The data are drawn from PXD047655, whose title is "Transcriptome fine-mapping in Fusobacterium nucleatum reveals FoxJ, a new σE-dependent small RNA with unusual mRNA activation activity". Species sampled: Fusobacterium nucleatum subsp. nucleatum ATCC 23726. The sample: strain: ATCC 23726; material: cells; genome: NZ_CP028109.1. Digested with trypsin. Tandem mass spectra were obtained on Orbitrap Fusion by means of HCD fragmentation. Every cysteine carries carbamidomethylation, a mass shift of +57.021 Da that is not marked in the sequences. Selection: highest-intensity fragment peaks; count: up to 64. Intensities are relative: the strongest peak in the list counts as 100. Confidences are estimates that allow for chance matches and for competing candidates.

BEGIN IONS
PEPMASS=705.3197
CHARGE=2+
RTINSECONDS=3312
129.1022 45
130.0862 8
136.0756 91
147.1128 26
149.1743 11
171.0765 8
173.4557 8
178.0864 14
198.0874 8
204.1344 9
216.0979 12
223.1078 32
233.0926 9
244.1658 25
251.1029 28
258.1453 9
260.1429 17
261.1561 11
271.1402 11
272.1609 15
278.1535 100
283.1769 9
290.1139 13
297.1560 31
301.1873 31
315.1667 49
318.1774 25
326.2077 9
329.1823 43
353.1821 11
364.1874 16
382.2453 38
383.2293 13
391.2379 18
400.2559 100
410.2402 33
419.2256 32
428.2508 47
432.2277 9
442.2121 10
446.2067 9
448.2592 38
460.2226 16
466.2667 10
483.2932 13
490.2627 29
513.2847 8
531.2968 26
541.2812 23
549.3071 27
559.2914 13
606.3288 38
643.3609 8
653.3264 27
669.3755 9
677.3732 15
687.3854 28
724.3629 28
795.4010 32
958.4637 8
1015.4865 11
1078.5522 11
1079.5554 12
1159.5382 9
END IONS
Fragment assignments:
m/z 147.11: y1 +K
m/z 204.13: y2 +G
m/z 261.16: y3 +G
m/z 318.18: y4 +G
m/z 419.23: y5 +T
m/z 490.26: y6 +A
m/z 653.33: y7 +Y
m/z 724.36: y8 +A
m/z 795.40: y9 +A
m/z 958.46: y10 +Y
m/z 1015.49: y11 +G
m/z 1159.54: y13 +GS
m/z 251.10: b2 +YS
m/z 129.10: y1-H2O
m/z 130.09: y1-NH3
m/z 233.09: b2-H2O
m/z 290.11: b3-H2O
m/z 223.11: a2
m/z 198.09: TGG-H2O internal
m/z 216.10: TGG internal
m/z 136.08: Imm-Y
Best hit: YSGSGYAAYATGGGK
Certainty: 99%
Mods: none
Elemental formula: C62H88N16O22
Calculated mass: 1408.6259 Da
Error: -0.8 ppm
Intensity explained: 33%
Backbone bonds with an ion: 12 of 14
Precursor neutral mass: 1408.625 Da
Stretches of unproven order: Y1-S2, G3-S4